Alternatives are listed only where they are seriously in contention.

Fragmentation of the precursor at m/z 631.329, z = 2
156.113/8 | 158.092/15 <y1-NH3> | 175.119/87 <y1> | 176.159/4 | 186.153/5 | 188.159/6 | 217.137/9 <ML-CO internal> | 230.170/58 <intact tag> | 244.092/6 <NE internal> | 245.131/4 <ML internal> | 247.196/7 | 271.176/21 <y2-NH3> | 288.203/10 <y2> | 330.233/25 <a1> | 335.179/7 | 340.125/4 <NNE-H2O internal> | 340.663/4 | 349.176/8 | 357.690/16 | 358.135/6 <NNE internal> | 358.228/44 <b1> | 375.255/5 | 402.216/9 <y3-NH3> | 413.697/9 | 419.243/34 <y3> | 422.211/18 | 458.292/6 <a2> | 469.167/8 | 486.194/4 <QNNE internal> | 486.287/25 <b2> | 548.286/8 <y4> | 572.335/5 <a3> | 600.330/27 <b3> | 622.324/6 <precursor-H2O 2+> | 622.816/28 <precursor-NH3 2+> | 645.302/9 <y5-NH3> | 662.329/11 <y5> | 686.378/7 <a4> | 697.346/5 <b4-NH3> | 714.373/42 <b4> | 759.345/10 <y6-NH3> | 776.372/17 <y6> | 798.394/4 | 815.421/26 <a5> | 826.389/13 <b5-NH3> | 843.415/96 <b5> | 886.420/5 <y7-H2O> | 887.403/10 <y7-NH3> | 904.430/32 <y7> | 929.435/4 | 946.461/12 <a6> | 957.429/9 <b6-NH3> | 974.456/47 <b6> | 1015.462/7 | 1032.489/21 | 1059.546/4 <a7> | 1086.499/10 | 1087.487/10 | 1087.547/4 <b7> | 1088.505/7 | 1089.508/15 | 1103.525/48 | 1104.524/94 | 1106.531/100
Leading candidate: (tmt)-QQNNEMLR [0.99]
PTMs: a TMT 6/10/11-plex tag on the N-terminus
Calculated mass: 1260.6448 Da
Matched intensity: 65%
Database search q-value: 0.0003
Source protein: Alpha-actinin, sarcomeric (Actn, P18091)
Residues: 657-664
Precursor neutral mass: 1260.643 Da
Order not shown by the fragments: none

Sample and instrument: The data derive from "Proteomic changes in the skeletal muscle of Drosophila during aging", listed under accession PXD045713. The sample was taken from Drosophila melanogaster. Recorded for this sample: run type: fraction series; strain: w1118; material: thorax (skeletal muscle), male; mixed conditions: age 1 week and 8 weeks; fraction: 4. The sample was digested using trypsin. Recorded with HCD fragmentation (instrument: Orbitrap Fusion).